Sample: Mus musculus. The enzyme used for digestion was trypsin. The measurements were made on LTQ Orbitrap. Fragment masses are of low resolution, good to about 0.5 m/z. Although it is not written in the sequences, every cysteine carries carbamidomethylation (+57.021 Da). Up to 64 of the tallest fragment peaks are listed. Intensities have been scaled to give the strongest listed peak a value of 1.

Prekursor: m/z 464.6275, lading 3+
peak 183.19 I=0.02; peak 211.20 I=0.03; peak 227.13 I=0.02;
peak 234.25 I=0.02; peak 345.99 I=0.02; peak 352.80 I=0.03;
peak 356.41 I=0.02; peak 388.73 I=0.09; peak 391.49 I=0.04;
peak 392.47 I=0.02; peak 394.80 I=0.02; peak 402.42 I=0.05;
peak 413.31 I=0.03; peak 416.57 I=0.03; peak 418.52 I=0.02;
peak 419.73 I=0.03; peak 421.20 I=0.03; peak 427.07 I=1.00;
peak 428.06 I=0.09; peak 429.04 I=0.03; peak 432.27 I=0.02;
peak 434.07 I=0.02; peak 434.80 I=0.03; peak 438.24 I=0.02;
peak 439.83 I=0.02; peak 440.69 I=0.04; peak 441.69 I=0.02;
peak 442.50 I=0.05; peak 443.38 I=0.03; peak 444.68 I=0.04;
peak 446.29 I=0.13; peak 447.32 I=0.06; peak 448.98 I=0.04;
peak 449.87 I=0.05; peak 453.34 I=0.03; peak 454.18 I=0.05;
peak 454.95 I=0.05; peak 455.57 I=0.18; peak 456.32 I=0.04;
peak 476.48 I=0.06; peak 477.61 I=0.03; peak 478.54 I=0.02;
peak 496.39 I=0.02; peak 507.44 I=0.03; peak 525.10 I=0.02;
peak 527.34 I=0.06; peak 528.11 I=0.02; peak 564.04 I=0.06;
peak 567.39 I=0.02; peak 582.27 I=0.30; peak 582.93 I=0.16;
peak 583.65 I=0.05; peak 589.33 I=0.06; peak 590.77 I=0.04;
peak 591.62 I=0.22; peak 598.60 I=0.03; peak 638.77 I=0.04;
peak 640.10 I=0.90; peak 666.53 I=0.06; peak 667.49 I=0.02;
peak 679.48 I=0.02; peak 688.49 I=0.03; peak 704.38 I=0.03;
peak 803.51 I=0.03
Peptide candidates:
1. ILGLLDTHLK[+6.0201]TR[+6.0201] (leaning, 65%)
2. something else (doubtful, 35%)
Neutral mass: 1390.861 Da
Peak assignments:
- y(11)+++, 427.07
- y(11)++, 640.10
- y(5), 666.53
- y(5) isotope, 667.49